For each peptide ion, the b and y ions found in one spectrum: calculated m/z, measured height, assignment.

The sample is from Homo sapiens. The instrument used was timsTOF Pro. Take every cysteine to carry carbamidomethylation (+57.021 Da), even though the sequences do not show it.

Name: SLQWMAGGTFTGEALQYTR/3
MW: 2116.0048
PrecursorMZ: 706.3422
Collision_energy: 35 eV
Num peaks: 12
329.182 739 b3
439.230 521 y3
515.261 426 b4
567.289 287 y4
646.302 999 b5
680.373 660 y5
751.410 764 y6
880.452 487 y7
932.429 521 b9
937.474 930 y8
1038.521 313 y9
1185.590 556 y10

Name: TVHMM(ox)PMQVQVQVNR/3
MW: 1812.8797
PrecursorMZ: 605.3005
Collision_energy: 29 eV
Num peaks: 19
289.162 599 y2
338.182 477 b3
357.159 414 b6²⁺
388.230 266 y3
469.223 387 b4
486.709 590 b8²⁺
516.289 734 y4
599.822 391 y10²⁺
600.272 207 b10²⁺
615.357 999 y5
616.258 549 b5
713.311 329 b6
743.416 500 y6
842.484 306 y7
844.351 180 b7
970.543 283 y8
972.410 423 b8
1071.478 252 b9
1101.583 338 y9

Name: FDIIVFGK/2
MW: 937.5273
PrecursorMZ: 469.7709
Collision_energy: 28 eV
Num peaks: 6
263.103 737 b2
351.203 617 y3
450.271 691 y4
563.355 405 y5
676.439 828 y6
791.466 999 y7

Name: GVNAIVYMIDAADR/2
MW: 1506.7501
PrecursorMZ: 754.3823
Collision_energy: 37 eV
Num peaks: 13
271.140 361 b3
342.177 856 b4
361.183 478 y3
432.220 414 y4
455.261 181 b5
547.247 516 y5
554.330 590 b6
660.331 563 y6
717.393 484 b7
791.372 239 y7
954.435 999 y8
1053.503 383 y9
1166.587 452 y10

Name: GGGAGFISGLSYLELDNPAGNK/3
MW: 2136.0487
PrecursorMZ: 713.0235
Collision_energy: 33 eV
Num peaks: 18
318.177 742 y3
389.214 358 y4
447.199 406 b6
479.235 657 y9²⁺
486.267 550 y5
535.777 636 y10²⁺
560.283 732 b7
600.310 732 y6
647.315 513 b8
704.336 470 b9
715.337 577 y7
817.420 294 b10
828.421 497 y8
904.452 246 b11
957.464 999 y9
1067.516 497 b12
1070.548 107 y10
1309.642 385 b14

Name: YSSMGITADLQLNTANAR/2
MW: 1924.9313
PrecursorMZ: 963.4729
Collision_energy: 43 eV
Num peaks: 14
338.135 539 b3
526.197 640 b5
532.284 573 y5
639.281 685 b6
646.327 920 y6
759.411 561 y7
811.365 460 b8
887.469 898 y8
1000.553 741 y9
1115.580 438 y10
1186.617 741 y11
1287.665 920 y12
1400.749 999 y13
1457.771 719 y14

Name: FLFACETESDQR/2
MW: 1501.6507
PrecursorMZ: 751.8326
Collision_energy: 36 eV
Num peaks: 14
261.160 999 b2
303.178 515 y2
408.228 812 b3
418.204 851 y3
479.265 741 b4
505.237 632 y4
634.279 531 y5
735.327 531 y6
768.339 343 b6
864.369 578 y7
1024.400 304 y8
1095.437 453 y9
1242.505 695 y10
1328.546 70 b11

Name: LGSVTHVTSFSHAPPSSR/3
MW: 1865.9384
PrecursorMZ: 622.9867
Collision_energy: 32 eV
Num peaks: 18
272.148 492 y5²⁺
376.196 940 y7²⁺
446.236 610 y4
543.289 999 y5
614.326 925 y6
627.317 654 b12²⁺
636.820 918 y12²⁺
662.836 698 b13²⁺
694.388 375 b7
751.385 330 y7
795.436 500 b8
838.417 925 y8
848.924 742 y16²⁺
1029.536 375 b10
1072.517 367 y10
1116.568 433 b11
1173.565 272 y11
1272.633 448 y12

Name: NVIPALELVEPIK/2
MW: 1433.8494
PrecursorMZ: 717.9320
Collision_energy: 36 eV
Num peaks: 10
327.203 547 b3
357.250 967 y3
486.292 873 y4
495.293 558 b5
698.445 778 y6
940.571 536 y8
1011.608 641 y9
1078.614 610 b10
1108.661 662 y10
1221.745 999 y11

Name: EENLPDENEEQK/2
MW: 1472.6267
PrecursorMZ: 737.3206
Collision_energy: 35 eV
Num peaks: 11
259.092 340 b2
373.135 366 b3
486.219 308 b4
533.257 249 y4
776.342 278 y6
891.369 59 y7
988.422 999 y8
1070.427 53 b9
1101.506 176 y9
1215.549 144 y10
1327.528 114 b11

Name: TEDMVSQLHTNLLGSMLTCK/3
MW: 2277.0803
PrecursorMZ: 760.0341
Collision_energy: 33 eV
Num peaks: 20
231.098 432 b2
307.143 999 y2
346.124 444 b3
408.191 604 y3
477.165 500 b4
576.233 518 b5
685.324 542 b12²⁺
687.847 537 y12²⁺
739.348 660 y6
744.389 611 y13²⁺
796.369 339 y7
808.418 555 y14²⁺
851.934 438 y15²⁺
901.469 450 y16²⁺
909.453 567 y8
966.989 863 y17²⁺
1024.502 734 y18²⁺
1089.024 506 y19²⁺
1136.580 395 y10
1237.628 339 y11

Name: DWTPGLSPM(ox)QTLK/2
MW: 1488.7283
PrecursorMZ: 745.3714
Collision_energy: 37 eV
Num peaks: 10
302.114 923 b2
403.161 999 b3
557.235 642 b5
670.320 497 b6
733.391 368 y6
820.423 444 y7
933.507 427 y8
990.529 181 y9
1087.582 111 y10
1188.629 269 y11

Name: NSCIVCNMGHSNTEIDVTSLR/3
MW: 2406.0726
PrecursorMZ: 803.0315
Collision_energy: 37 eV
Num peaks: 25
362.113 341 b3
375.235 282 y3
475.197 262 b4
476.283 36 y4
574.265 246 b5
575.351 652 y5
686.347 347 y12²⁺
690.378 275 y6
714.857 504 y13²⁺
734.296 262 b6
780.378 295 y14²⁺
802.816 291 b14²⁺
803.462 373 y7
837.399 999 y15²⁺
917.415 318 y16²⁺
932.505 177 y8
966.949 547 y17²⁺
1023.491 350 y18²⁺
1033.552 252 y9
1103.506 256 y19²⁺
1147.022 406 y20²⁺
1147.595 200 y10
1234.627 111 y11
1260.492 170 b11
1428.708 111 y13

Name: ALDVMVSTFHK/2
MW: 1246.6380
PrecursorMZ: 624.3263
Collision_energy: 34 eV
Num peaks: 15
284.172 425 y2
300.155 690 b3
399.224 319 b4
431.240 229 y3
530.264 207 b5
532.288 159 y4
619.320 837 y5
629.333 52 b6
716.365 34 b7
718.388 999 y6
849.429 998 y7
948.497 277 y8
1063.524 427 y9
1101.540 44 b10
1176.608 48 y10